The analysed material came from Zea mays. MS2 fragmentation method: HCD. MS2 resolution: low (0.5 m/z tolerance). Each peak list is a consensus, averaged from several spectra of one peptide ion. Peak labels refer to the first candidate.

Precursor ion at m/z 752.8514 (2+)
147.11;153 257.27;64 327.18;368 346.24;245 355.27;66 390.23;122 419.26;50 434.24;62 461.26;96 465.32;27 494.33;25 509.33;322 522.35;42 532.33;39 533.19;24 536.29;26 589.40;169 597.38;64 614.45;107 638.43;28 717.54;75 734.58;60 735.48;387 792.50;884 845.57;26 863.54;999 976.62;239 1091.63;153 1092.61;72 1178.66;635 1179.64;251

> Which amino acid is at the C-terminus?
Lysine, i.e. K.

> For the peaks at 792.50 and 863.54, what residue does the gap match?
A gap of 71.04 fits alanine (A), residue mass 71.04.

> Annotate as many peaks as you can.
147.11 (y1), 346.24 (y3), 509.33 (y4), 638.43 (y5), 735.48 (y6), 792.50 (y7), 863.54 (y8), 976.62 (y9), 1091.63 (y10), 1178.66 (y11), 327.18 (b2), 257.27 (y2-H2O), 717.54 (y6-H2O), 845.57 (y8-H2O), 614.45 (a5), 1092.61 (y10 iso1), 1179.64 (y11 iso1)

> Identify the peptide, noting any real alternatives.
YYSDIAGPEYAQK, confident, 99%

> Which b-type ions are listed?
b2.

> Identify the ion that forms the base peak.
m/z 863.54 is due to y8, that is, the last 8 residues (AGPEYAQK), charge 1+.